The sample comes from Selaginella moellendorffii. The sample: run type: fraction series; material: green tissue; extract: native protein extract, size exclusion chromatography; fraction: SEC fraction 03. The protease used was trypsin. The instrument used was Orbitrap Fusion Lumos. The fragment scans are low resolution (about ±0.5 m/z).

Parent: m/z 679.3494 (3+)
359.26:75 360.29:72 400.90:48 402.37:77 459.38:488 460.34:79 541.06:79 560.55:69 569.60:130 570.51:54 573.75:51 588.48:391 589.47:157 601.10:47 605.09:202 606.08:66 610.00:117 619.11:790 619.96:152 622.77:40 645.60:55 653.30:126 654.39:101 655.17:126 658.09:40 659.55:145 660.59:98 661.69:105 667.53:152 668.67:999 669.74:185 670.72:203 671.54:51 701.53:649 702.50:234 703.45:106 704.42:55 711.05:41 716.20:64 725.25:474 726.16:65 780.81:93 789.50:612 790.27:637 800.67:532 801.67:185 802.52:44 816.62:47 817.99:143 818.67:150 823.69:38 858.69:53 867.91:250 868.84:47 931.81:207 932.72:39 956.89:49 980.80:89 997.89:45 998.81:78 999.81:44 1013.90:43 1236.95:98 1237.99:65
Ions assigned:
402.37  y(3) +VQR
459.38  y(4) +G
588.48  y(5) +E
701.53  y(6) +I
800.67  y(7) +V
400.90  y(7)(2+)
541.06  b(11)(2+)
569.60  b(12)(2+) +G
619.11  b(13)(2+) +V
668.67  b(14)(2+) +V
725.25  b(15)(2+) +I
789.50  b(16)(2+) +E
817.99  b(17)(2+) +G
931.81  b(19)(2+) +VQ
670.72  y(13)-18(2+)
610.00  b(13)-18(2+)
659.55  b(14)-18(2+)
867.91  b(18)(2+) or y(16)-18(2+)
460.34  y(4)+i
589.47  y(5)+i
702.50  y(6)+i
801.67  y(7)+i
Candidate: AGVGQHEASWGGVVIEGVQR 99%
Modifications: none
Molecular formula: C88H138N28O28
Calculated monoisotopic mass: 2035.0235 Da
Bond coverage: 8 of 19
Species: Selaginella moellendorffii
Observed mass: 2035.026 Da